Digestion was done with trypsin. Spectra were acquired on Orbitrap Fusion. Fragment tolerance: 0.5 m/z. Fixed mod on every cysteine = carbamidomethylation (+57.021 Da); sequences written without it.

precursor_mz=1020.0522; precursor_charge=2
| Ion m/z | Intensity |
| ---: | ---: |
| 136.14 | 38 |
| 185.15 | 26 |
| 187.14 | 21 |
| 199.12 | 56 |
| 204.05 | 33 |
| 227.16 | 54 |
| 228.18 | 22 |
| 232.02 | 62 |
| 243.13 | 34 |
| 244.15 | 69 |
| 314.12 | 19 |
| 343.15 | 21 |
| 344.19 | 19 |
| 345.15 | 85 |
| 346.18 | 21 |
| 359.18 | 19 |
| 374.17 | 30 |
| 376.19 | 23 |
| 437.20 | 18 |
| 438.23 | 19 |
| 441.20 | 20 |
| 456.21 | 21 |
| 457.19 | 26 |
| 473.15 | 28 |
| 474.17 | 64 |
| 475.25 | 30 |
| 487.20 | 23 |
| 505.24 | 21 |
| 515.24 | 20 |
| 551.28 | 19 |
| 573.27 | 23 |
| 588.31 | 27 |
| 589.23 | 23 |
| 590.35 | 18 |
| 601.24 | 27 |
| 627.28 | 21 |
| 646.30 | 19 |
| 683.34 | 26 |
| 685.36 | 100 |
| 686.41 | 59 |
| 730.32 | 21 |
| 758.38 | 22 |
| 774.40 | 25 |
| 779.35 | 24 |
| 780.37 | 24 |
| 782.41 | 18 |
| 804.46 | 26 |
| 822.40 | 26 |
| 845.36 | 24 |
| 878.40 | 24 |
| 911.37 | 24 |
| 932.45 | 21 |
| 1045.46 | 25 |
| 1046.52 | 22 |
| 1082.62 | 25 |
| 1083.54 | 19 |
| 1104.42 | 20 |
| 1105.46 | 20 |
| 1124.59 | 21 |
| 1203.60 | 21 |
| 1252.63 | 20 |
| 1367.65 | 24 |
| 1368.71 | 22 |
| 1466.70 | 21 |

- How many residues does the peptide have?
  A total of 19 residues.

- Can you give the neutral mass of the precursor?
  Computed: 2038.090 Da. Method: (m/z − 1.00728) × 2.

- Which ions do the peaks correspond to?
    376.19 y4+
  475.25 y5+ +V
  588.31 y6+ +L
  685.36 y7+ +P
  822.40 y8+ +H
  1082.62 y10+ +FL
  1252.63 y12+ +GL
  1367.65 y13+ +D
  1466.70 y14+ +V
  232.02 b2+ +CA
  345.15 b3+ +L
  474.17 b4+ +E
  573.27 b5+ +V
  1104.42 b10+
  359.18 y4-NH3+
  457.19 y5-H2O+
  804.46 y8-H2O+
  456.21 b4-H2O+
  204.05 a2+
  1083.54 y10+ M+1
  1368.71 y13+ M+1

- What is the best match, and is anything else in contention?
  CALEVVDGLFLHPLVGATK
Est. probability: 0.99
Runners-up: none

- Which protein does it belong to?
  Sulfate adenylyltransferase (sat, Q111K4), residues 213 to 231.

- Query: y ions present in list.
  y4, y5, y6, y7, y8, y10, y12, y13 and y14.

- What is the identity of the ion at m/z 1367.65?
  At m/z 1367.65: y13+, corresponding to the last 13 residues (DGLFLHPLVGATK), charge 1+.